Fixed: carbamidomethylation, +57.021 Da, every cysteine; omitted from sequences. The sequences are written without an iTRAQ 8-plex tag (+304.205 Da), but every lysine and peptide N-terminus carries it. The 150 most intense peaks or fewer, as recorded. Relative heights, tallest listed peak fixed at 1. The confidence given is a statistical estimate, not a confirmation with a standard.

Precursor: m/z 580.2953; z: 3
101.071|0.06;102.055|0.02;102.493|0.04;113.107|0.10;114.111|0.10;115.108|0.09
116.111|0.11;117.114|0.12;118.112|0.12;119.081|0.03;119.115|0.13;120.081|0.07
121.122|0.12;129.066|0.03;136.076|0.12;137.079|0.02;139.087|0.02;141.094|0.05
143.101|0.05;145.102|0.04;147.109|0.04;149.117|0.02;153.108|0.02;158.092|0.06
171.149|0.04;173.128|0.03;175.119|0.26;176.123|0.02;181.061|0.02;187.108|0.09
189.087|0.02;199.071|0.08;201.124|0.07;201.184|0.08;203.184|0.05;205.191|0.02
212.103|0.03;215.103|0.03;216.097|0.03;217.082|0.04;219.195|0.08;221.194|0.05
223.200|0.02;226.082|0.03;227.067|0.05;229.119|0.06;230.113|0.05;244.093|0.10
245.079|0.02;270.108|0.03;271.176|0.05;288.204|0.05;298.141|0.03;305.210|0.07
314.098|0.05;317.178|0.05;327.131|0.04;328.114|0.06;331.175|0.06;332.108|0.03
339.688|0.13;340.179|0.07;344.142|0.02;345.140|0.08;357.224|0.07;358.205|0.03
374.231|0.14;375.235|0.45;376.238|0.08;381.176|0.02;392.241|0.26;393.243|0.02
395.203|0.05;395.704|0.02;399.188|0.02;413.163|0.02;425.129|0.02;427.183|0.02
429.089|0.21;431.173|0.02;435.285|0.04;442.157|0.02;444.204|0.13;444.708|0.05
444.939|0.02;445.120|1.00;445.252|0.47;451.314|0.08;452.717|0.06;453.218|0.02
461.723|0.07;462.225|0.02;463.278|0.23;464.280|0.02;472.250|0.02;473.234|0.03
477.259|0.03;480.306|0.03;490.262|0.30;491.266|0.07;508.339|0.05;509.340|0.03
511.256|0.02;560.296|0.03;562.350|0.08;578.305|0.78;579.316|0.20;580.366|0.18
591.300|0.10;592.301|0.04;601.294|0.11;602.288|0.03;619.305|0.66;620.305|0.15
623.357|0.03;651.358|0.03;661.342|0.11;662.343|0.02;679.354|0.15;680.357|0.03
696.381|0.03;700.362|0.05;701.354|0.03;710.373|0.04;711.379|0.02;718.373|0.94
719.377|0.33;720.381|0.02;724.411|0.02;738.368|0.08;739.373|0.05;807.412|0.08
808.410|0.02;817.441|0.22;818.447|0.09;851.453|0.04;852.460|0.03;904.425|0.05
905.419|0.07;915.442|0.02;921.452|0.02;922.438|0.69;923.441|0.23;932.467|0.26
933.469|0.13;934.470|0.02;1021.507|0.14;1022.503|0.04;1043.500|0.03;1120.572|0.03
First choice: SADTQDVVEDSLR
Probability: 99%
Alternatives: none found
Modified residues: only the fixed ones
Monoisotopic mass: 1737.8688 Da
Precursor error: -2.7 ppm
Share of listed intensity explained: 68%
Backbone bonds with an ion: 12 of 12
Observed mass: 1737.864 Da
Residues the ladder does not order: none
Marked peaks: y1 = 175.119 | y2 = 288.204 | y3 = 375.235 | y4 = 490.262 | y5 = 619.305 | y6 = 718.373 | y7 = 817.441 | y8 = 932.467 | b1 = 392.241 | b2 = 463.278 | b3 = 578.305 | b4 = 679.354 | b5 = 807.412 | b6 = 922.438 | b7 = 1021.507 | b8 = 1120.572 | y1-NH3 = 158.092 | y2-NH3 = 271.176 | y3-H2O = 357.224 | y3-NH3 = 358.205 | y4-H2O = 472.250 | y4-NH3 = 473.234 | y5-H2O = 601.294 | y6-H2O = 700.362 | y6-NH3 = 701.354 | y8-NH3 = 915.442 | y9-NH3 = 1043.500 | b3-H2O = 560.296 | b4-H2O = 661.342 | b6-H2O = 904.425 | b6-NH3 = 905.419 | a2 = 435.285 | a4 = 651.358 | SL-CO internal = 173.128 | DV-CO internal = 187.108 | DT-CO internal = 189.087 | DT-H2O internal = 199.071 | SL internal = 201.124 | TQ-H2O internal = 212.103 | DV internal = 215.103 | QD-CO internal = 216.097 | DT internal = 217.082 | ED-H2O internal = 227.067 | VE internal = 229.119 | TQ internal = 230.113 | QD internal = 244.093 | ED internal = 245.079 | EDS-H2O internal = 314.098 | DTQ-H2O internal = 327.131 | EDS internal = 332.108 | VED internal = 344.142 | DTQ internal = 345.140 | VEDS internal = 431.173 | TQDV internal = 444.204 | Imm-Q = 101.071 | Imm-E = 102.055 | intact tag = 305.210 | reporter = 113.107 | reporter = 114.111 | reporter = 115.108 | reporter = 116.111 | reporter = 117.114 | reporter = 118.112 | reporter = 119.115 | reporter = 121.122 | y1 iso1 = 176.123 | y3 iso1 = 376.238 | b1 iso1 = 393.243 | b2 iso1 = 464.280 | y4 iso1 = 491.266 | b3 iso1 = 579.316 | y5-H2O iso1 = 602.288 | y5 iso1 = 620.305 | b4-H2O iso1 = 662.343 | b4 iso1 = 680.357 | y6 iso1 = 719.377 | y6 iso2 = 720.381 | b5 iso1 = 808.410 | y7 iso1 = 818.447 | b6 iso1 = 923.441 | y8 iso1 = 933.469 | y8 iso2 = 934.470 | b7 iso1 = 1022.503

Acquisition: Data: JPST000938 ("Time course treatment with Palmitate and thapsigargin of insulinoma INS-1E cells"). The sample comes from Rattus rattus. Proteolysis was carried out with trypsin. Instrument = LTQ Orbitrap Velos; fragmentation = HCD.